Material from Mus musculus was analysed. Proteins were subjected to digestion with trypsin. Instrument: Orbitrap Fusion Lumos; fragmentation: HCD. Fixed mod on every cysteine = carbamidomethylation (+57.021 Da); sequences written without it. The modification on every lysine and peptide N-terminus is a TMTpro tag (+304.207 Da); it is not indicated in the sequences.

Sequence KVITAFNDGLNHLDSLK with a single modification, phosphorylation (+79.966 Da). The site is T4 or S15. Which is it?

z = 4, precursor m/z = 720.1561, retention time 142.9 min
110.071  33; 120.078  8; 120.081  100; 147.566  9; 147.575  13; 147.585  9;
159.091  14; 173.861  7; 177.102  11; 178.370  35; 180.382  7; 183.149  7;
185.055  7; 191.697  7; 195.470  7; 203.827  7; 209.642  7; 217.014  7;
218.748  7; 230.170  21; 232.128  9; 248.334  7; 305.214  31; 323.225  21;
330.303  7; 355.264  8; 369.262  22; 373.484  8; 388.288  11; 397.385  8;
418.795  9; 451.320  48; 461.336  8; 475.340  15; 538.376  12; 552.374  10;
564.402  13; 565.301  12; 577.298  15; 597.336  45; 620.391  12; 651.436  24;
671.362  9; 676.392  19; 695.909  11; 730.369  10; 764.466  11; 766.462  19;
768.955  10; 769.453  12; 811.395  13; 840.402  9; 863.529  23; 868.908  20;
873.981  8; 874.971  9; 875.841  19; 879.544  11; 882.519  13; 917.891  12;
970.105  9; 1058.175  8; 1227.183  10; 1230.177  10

A modification at T4 accounts for y3 at 651.436, y4 at 766.462 and y5 at 879.544, whereas one at S15 does not. The residue carrying it is T4: KVIT(+79.97)AFNDGLNHLDSLK.

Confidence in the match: high
Matched peaks: 120.081 imm F | 451.320 y1 | 110.071 imm H | 305.214 intact tag | 651.436 y3 | 369.262 b1++ | 766.462 y4 | 475.340 b3++ | 882.519 b11-H3PO4++ | 564.402 y2 | 769.453 b9-H3PO4++ 13C | 879.544 y5 | 768.955 b9-H3PO4++ | 552.374 b5-H3PO4++ | 418.795 b2++